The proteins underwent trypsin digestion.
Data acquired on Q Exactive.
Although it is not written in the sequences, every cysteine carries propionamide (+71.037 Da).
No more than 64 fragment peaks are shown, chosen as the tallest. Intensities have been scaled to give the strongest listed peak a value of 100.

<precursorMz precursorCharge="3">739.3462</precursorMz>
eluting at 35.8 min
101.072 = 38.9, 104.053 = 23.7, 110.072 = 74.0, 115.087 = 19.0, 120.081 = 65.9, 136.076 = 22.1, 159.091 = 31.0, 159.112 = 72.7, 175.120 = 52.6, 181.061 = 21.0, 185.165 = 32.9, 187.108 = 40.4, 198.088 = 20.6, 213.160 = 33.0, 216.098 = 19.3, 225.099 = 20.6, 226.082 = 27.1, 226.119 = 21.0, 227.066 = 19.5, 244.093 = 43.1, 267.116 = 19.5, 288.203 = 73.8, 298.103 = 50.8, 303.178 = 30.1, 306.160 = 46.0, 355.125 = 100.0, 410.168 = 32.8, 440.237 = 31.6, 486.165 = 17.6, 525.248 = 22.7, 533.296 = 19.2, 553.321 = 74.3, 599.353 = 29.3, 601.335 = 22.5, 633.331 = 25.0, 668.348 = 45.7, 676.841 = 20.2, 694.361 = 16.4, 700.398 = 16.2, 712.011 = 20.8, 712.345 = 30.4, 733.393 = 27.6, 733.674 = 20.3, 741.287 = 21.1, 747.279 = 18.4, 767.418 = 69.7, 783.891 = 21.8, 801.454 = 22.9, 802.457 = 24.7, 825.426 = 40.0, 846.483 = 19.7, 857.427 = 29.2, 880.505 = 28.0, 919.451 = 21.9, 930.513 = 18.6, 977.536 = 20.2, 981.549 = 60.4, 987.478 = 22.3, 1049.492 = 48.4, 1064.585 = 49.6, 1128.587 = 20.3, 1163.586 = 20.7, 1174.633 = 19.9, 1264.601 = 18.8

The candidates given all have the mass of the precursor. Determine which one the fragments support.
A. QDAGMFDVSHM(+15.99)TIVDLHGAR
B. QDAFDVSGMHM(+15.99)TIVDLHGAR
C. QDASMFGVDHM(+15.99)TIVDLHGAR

A
Matched b and y ions per candidate: 14 for A, 11 for B and 11 for C.

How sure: 99%
Fragment assignments: a1 = 101.072, immonium M = 104.053, immonium H = 110.072, immonium F = 120.081, int(VS-CO) = 159.112, y1 = 175.120, int(IV-CO) = 185.165, int(VS) = 187.108, int(IV) = 213.160, a2 = 216.098, int(SH) = 225.099, b2-H2O = 226.082, b2-NH3 = 227.066, b2 = 244.093, b3-NH3 = 298.103, y3 = 303.178, b4-NH3 = 355.125, y4 = 440.237, b5-NH3 = 486.165, y5 = 553.321, y11++ = 633.331, y6 = 668.348, y12++ = 676.841, p-NH3+++ = 733.674, b7-H2O = 747.279, y7 = 767.418, y14++ = 783.891, y15-CH4SO++ = 825.426, y15++ = 857.427, y8 = 880.505, y9 = 981.549, y10-CH4SO = 1064.585, y10 = 1128.587